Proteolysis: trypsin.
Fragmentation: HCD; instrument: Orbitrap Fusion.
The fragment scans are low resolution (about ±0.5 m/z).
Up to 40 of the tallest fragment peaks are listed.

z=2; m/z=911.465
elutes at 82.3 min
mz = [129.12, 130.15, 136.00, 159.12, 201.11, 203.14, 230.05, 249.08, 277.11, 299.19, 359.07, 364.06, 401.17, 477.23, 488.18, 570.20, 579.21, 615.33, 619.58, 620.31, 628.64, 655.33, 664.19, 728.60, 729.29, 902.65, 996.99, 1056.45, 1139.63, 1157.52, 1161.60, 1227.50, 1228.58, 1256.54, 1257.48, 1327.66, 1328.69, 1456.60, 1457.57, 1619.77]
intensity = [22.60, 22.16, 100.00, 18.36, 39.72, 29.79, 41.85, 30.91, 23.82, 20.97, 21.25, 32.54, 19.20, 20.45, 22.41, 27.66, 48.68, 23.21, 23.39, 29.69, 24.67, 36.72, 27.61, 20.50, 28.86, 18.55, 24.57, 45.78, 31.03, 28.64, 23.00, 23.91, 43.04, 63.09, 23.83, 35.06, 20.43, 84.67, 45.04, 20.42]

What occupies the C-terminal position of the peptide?
Alanine, written A.

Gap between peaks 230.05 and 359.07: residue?
The step is 129.02; glutamate (E) has residue mass 129.04 and matches it.

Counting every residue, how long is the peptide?
Peptide length = 16 residues.

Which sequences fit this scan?
TQEELGRIETVAEYLA
Estimated probability: 99%

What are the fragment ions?
136.00  imm(Y)
203.14  y2
230.05  b2
359.07  b3
477.23  y4-H2O
488.18  b4
579.21  b10(2+)
729.29  b13(2+)
902.65  p-H2O(2+)
1056.45  b9
1157.52  b10
1256.54  b11
1257.48  b11+i
1327.66  b12
1328.69  b12+i
1456.60  b13
1457.57  b13+i
1619.77  b14

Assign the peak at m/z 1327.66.
The peak at m/z 1327.66 is assigned to b12, which represents the first 12 residues (TQEELGRIETVA), charge 1+.

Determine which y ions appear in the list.
y2.